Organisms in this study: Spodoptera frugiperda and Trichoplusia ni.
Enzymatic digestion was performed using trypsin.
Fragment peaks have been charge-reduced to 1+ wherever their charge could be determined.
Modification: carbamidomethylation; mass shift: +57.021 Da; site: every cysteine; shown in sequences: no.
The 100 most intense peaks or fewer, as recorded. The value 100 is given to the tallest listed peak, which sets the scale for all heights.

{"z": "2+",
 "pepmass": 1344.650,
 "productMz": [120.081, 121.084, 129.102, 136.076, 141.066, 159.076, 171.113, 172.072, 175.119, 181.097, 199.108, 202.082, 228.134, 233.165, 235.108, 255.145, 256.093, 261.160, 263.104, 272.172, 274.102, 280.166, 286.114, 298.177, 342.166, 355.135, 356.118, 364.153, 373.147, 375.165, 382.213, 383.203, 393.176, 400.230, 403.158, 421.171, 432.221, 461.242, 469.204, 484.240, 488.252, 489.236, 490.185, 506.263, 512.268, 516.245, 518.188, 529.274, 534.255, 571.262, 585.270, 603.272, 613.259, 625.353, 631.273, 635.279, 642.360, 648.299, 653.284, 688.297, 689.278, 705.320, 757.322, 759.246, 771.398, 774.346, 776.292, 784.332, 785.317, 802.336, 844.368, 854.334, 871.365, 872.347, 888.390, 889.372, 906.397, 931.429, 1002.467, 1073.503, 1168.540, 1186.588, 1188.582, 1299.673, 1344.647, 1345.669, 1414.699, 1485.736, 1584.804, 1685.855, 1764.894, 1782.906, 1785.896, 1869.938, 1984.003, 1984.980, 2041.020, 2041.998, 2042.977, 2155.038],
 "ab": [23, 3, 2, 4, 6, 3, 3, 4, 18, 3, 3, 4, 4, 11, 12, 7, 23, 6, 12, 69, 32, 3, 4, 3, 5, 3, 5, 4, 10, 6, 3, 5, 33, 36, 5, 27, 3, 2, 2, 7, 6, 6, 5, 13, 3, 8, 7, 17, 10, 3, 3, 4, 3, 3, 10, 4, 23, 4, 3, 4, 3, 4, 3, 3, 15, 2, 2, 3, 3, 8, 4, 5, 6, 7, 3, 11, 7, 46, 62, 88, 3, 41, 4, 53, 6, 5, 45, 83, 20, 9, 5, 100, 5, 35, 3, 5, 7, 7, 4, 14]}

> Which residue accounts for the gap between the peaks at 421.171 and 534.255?
That is a gap of 113.084, so it matches leucine or isoleucine (L/I) (residue mass 113.084).

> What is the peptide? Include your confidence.
#1 GTDFINGNSPTVADLLAACELEQPR (firm, 99%)

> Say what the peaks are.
[(120.081, "imm. F"), (121.084, "imm. F+i"), (141.066, "b2-18"), (159.076, "b2"), (171.113, "VA internal"), (172.072, "NG internal"), (175.119, "y1"), (181.097, "PT-18 internal"), (199.108, "PT internal"), (202.082, "NS internal"), (228.134, "IN internal"), (233.165, "FI-28 internal"), (235.108, "DF-28 internal"), (255.145, "y2-17"), (256.093, "b3-18"), (261.160, "FI internal"), (263.104, "DF internal"), (272.172, "y2"), (274.102, "b3"), (280.166, "PTV-18 internal"), (286.114, "NGN internal"), (298.177, "PTV internal"), (364.153, "TDF internal"), (373.147, "NGNS internal"), (383.203, "y3-17"), (393.176, "a4"), (400.230, "y3"), (403.158, "b4-18"), (421.171, "b4"), (432.221, "FING internal"), (484.240, "PTVAD internal"), (506.263, "a5"), (516.245, "b5-18"), (529.274, "y4"), (534.255, "b5"), (631.273, "b6-17"), (642.360, "y5"), (648.299, "b6"), (688.297, "b7-17"), (705.320, "b7"), (771.398, "y6"), (802.336, "b8-17"), (888.390, "b9-18"), (889.372, "b9-17"), (906.397, "b9"), (931.429, "y7"), (1002.467, "y8"), (1073.503, "y9"), (1186.588, "y10"), (1299.673, "y11"), (1344.647, "p^2"), (1414.699, "y12"), (1485.736, "y13"), (1584.804, "y14"), (1685.855, "y15"), (1764.894, "y16-18"), (1782.906, "y16"), (1869.938, "y17"), (2155.038, "y20")]

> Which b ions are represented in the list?
b2, b3, b4, b5, b6, b7 and b9.

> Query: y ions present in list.
y1, y2, y3, y4, y5, y6, y7, y8, y9, y10, y11, y12, y13, y14, y15, y16, y17 and y20.